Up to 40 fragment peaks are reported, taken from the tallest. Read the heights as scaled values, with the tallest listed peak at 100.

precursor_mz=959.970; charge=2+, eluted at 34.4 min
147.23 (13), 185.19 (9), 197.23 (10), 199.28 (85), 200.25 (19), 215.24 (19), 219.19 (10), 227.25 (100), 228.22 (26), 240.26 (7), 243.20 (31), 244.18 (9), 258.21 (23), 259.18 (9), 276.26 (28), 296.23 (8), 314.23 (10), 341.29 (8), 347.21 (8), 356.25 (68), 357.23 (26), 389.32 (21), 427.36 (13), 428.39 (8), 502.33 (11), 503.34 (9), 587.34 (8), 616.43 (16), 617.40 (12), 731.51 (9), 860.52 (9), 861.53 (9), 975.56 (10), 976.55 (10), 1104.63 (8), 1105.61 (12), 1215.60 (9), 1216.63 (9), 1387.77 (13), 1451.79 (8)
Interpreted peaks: 147.23 = y1 +K, 276.26 = y2 +E, 389.32 = y3 +I, 502.33 = y4 +L, 616.43 = y5 +N, 731.51 = y6 +D, 860.52 = y7 +E, 975.56 = y8 +D, 1104.63 = y9 +E, 227.25 = b2 +LL, 356.25 = b3 +E, 258.21 = y2-18, 1215.60 = y10-17, 199.28 = a2
Candidates:
- LLEIAM(ox)QEDEDNLIEK - very strong, 99%
Modified residues: oxidation on M6; Molecular formula: C81H135N19O32S; Monoisotopic mass: 1917.9241 Da; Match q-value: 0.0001; Organism: Apis mellifera; Order not shown by the fragments: I4-Q7

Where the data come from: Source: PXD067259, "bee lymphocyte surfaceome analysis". The sample was taken from Apis mellifera. The protein sample was treated with trypsin for digestion. Acquired on Orbitrap Exploris 240 with HCD. Low-resolution MS/MS; allow 0.5 m/z on fragment masses.